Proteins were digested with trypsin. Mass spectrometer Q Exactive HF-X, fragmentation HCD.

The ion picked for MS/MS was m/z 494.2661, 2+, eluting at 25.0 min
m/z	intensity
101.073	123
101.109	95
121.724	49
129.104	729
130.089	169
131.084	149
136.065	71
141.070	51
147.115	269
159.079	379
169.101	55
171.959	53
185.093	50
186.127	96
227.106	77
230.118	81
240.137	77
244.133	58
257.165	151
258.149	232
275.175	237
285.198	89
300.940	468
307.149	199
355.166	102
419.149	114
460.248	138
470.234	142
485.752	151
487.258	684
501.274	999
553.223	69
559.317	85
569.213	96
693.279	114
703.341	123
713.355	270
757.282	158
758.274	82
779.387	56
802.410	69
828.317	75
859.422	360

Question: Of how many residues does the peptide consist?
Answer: It contains 9 residues.

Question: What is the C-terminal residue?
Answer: It is lysine (K).

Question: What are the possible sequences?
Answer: KGVSDPEQK
Probability: 0.99
Runners-up: n/a

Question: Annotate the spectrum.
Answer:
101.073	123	immonium Q
101.109	95	a1
121.724	49	unknown
129.104	729	y1-18
130.089	169	y1-17
131.084	149	unknown
136.065	71	unknown
141.070	51	unknown
147.115	269	y1
159.079	379	unknown
169.101	55	b2-17
171.959	53	unknown
185.093	50	unknown
186.127	96	b2
227.106	77	internal PE
230.118	81	unknown
240.137	77	unknown
244.133	58	b5^2
257.165	151	y2-18
258.149	232	y2-17
275.175	237	y2
285.198	89	b3
300.940	468	unknown
307.149	199	unknown
355.166	102	internal PEQ
419.149	114	unknown
460.248	138	unknown
470.234	142	b5-17
485.752	151	precursor-17^2
487.258	684	b5
501.274	999	y4
553.223	69	unknown
559.317	85	unknown
569.213	96	unknown
693.279	114	unknown
703.341	123	y6
713.355	270	b7
757.282	158	unknown
758.274	82	unknown
779.387	56	unknown
802.410	69	y7
828.317	75	unknown
859.422	360	y8

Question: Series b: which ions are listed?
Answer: b2, b3, b5 and b7.

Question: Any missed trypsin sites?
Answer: Missed cleavage count: 1; located after K1.

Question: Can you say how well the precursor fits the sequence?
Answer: +14.5 ppm, based on a calculated m/z of 494.2589.

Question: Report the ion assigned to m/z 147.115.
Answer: m/z 147.115 is due to y1, that is, the last residue (K), charge 1+.